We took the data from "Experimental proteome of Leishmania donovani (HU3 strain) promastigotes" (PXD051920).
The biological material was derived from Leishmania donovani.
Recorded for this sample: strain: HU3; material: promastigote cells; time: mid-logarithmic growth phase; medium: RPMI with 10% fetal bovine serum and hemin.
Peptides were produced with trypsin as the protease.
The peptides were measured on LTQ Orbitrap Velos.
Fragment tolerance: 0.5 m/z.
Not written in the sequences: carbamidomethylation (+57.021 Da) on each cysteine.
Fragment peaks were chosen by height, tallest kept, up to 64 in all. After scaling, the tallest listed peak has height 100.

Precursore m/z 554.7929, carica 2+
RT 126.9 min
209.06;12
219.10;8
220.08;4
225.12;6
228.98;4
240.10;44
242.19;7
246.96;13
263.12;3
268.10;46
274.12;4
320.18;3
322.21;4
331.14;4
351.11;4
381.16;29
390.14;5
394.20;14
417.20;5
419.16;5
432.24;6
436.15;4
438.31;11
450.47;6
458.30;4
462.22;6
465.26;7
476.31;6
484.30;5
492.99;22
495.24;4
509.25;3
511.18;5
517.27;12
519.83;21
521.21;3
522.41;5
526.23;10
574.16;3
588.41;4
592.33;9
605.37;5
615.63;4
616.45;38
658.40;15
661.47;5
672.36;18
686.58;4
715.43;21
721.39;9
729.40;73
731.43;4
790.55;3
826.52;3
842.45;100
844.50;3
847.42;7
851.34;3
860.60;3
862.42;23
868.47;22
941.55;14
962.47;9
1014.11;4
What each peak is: {"517.27": "y(4)", "616.45": "y(5) +V", "715.43": "y(6) +V", "862.42": "y(7) +F", "246.96": "b(2) +DM", "394.20": "b(3) +F", "492.99": "b(4) +V", "592.33": "b(5) +V", "721.39": "b(6) +E", "962.47": "b(8) +QI", "242.19": "y(2)-H2O", "844.50": "y(7)-H2O", "228.98": "b(2)-H2O", "574.16": "b(5)-H2O", "219.10": "a(2)", "465.26": "a(4)"}
Sequence: DMFVVEQIK
Est. probability: 99%
Elemental formula: C50H81N11O15S
Calculated monoisotopic mass: 1107.5634 Da
Matched intensity: 26%
Backbone bonds with an ion: 6 of 8
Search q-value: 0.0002